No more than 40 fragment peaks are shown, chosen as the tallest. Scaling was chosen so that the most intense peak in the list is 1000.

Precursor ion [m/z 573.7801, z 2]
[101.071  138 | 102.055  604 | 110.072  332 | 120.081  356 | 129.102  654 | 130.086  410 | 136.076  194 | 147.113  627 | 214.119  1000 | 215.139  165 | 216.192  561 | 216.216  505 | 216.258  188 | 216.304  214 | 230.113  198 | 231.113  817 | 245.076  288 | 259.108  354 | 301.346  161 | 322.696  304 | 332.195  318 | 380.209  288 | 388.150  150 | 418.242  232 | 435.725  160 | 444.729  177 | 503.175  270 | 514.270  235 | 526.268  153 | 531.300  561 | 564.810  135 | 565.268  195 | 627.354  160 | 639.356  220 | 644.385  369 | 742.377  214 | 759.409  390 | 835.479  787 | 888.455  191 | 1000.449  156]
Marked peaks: 147.113: y1 +K, 531.300: y4 +NRN, 644.385: y5 +L, 322.696: y5++, 759.409: y6 +D, 380.209: y6++, 888.455: y7 +E, 444.729: y7++, 259.108: b2 +[Gln->pyro-Glu]-QF, 388.150: b3 +E, 503.175: b4 +D, 1000.449: b8, 129.102: y1-H2O, 130.086: y1-NH3, 514.270: y4-NH3, 627.354: y5-NH3, 742.377: y6-NH3, 435.725: y7-H2O++, 231.113: a2, 565.268: p-NH3++, 245.076: internal-ED, 101.071: immonium Q, 102.055: immonium E, 120.081: immonium F
Assignment: [Gln->pyro-Glu]-QFEDLNRNK
Posterior probability: 0.99
Modifications: cyclisation to pyroglutamate on the N-terminus; Elemental formula: C49H75N15O17; Theoretical neutral mass: 1145.5465 Da; Precursor error: -0.8 ppm; Explained intensity: 60%; Bonds covered: 5 of 8; From protein: Guanine nucleotide-binding protein G(z) subunit alpha (Gnaz, O70443); Position in protein: 307-315; Organism: Mus musculus; Observed mass: 1145.546 Da

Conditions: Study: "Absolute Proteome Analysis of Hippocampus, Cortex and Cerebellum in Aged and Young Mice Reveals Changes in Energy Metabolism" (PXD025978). Source species: Mus musculus. Sample conditions: strain: C57BL/10J; extract: SDS lysate, MED FASP LysC and trypsin digest. Enzyme: trypsin. Mass spectrometer Q Exactive HF, fragmentation HCD.